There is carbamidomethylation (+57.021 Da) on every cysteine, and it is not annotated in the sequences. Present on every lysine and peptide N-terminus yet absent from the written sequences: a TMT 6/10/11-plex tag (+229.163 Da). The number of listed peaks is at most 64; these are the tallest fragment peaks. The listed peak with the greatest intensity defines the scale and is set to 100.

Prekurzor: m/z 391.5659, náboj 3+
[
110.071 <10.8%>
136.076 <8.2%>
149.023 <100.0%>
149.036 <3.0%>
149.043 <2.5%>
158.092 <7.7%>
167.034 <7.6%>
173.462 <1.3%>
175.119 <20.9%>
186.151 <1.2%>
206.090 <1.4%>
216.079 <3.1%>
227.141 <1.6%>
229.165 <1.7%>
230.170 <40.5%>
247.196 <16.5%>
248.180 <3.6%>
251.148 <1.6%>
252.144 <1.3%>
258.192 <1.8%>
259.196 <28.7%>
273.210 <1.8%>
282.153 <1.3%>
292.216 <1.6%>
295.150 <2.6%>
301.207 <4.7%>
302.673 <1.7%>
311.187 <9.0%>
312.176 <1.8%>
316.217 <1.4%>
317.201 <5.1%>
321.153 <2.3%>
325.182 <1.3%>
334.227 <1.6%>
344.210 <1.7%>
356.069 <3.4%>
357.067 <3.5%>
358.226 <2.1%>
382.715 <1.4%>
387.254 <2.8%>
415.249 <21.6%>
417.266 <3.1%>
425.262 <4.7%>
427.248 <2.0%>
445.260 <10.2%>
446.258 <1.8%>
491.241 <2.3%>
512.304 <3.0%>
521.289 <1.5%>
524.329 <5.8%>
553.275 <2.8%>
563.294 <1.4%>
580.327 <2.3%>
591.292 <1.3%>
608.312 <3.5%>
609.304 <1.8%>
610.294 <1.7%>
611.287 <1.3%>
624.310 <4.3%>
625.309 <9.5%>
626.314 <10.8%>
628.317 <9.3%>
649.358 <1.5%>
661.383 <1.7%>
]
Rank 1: ANPHVIHR
Match confidence: 0.99
Precursor error: -1.6 ppm; Bonds covered: 7 of 7; Precursor neutral mass: 1171.676 Da; Stretches of unproven order: none
Identified fragments: 110.071 Imm-H; 158.092 y1-NH3+; 175.119 y1+; 230.170 intact tag; 273.210 a1+; 295.150 y2-NH3+; 301.207 b1+; 312.176 y2+; 325.182 b4++; 387.254 a2+; 415.249 b2+; 425.262 y3+; 512.304 b3+; 524.329 y4+; 649.358 b4+; 661.383 y5+

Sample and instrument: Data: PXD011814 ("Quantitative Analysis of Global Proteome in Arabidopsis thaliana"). Taxonomy: Arabidopsis thaliana. Liquid nitrogen grinding, urea lysis, TCA precipitation, trypsin digestion, TMT 6-plex labelling, high pH RP-HPLC into 18 fractions, nanoLC-MS/MS on Q Exactive with EASY-nLC 1000. Proteins were digested with trypsin. Instrument: Q Exactive; fragmentation: HCD.